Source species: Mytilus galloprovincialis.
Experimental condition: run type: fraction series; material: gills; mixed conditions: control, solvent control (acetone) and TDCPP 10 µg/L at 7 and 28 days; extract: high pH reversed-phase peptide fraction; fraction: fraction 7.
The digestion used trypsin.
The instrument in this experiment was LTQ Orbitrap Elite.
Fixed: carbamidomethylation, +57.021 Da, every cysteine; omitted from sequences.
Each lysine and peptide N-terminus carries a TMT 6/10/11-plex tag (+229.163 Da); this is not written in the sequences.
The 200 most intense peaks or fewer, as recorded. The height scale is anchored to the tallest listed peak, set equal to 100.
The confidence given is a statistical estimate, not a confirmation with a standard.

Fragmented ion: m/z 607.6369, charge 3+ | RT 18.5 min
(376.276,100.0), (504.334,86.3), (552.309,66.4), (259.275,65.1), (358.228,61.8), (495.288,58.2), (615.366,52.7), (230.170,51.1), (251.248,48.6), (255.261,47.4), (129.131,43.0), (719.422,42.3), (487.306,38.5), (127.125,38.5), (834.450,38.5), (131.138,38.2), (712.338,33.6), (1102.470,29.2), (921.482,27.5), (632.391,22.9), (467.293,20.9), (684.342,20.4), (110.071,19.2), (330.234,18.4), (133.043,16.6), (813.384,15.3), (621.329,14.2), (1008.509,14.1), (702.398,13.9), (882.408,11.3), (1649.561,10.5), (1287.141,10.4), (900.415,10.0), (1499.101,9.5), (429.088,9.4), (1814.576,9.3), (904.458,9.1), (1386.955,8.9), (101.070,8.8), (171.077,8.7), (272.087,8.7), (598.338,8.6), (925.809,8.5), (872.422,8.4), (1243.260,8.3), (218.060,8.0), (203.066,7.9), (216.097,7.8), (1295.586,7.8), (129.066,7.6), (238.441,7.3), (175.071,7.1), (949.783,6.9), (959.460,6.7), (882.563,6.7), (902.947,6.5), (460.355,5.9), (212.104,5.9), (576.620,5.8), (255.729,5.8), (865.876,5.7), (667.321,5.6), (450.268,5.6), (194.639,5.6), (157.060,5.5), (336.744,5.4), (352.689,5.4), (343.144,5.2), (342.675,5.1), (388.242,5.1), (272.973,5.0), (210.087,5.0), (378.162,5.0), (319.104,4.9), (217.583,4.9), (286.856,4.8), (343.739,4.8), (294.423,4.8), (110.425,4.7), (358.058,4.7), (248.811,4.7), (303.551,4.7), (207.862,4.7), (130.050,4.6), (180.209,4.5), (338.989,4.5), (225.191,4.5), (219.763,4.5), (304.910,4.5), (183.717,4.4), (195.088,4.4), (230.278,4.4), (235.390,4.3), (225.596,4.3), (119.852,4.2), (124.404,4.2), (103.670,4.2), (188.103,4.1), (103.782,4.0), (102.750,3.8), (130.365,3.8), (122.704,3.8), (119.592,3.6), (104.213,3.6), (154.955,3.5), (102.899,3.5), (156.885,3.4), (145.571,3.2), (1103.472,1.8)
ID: QHGCTSSDSQQK (0.99)
Mass error: +0.0 ppm
Protein's organism: Mytilus galloprovincialis
Observed mass: 1819.889 Da
Order not fixed by the main ion series: none
Ion assignments: 101.070 -> immonium Q; 110.071 -> immonium H; 127.125 -> reporter; 129.131 -> reporter; 131.138 -> reporter; 133.043 -> immonium C(cam); 157.060 -> int SS-H2O; 175.071 -> int SS; 188.103 -> int SQ-CO; 195.088 -> int HG; 203.066 -> int SD; 216.097 -> int SQ; 218.060 -> int GC; 230.170 -> whole tag; 319.104 -> int GCT; 330.234 -> a1; 358.228 -> b1; 376.276 -> y1; 467.293 -> a2; 487.306 -> y2-NH3; 495.288 -> b2; 504.334 -> y2; 552.309 -> b3; 615.366 -> y3-NH3; 632.391 -> y3; 684.342 -> a4; 702.398 -> y4-NH3; 712.338 -> b4; 719.422 -> y4; 813.384 -> b5; 834.450 -> y5; 872.422 -> a6; 882.408 -> b6-H2O; 900.415 -> b6; 904.458 -> y6-NH3; 921.482 -> y6; 1008.509 -> y7; 1102.470 -> b8; 1103.472 -> b8 13C